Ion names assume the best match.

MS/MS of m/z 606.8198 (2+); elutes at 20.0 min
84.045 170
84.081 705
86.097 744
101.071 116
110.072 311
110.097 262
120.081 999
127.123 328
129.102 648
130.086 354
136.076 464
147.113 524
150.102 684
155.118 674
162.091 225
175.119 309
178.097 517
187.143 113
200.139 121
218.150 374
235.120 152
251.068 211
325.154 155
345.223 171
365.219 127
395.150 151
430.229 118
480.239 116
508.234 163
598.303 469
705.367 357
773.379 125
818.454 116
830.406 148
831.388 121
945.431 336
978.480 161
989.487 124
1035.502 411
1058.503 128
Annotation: y1 +K (147.113); y2 +A (218.150); y3 +F (365.219); y7 (773.379); y9 +GD (945.431); b1 +(+26.02)-K (155.118); y1-H2O (129.102); y1-NH3 (130.086); y2-H2O (200.139); b8-H2O (830.406); b8-NH3 (831.388); a1 (127.123); p-NH3++ (598.303); immonium K-NH3 (84.081); immonium L/I (86.097); immonium F (120.081); immonium Y (136.076)
Possible peptides:
1. (+26.02)-KLGDASYSFAK (strong)
Mods: an acetaldehyde adduct on the N-terminus
Calculated mass: 1211.6186 Da
Mass error: +5.3 ppm
Bond coverage: 6 of 10
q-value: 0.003
Neutral mass: 1211.625 Da
Stretches of unproven order: G3-D4, A5-S8

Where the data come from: Digestion protease: trypsin. Instrument: Q Exactive, HCD.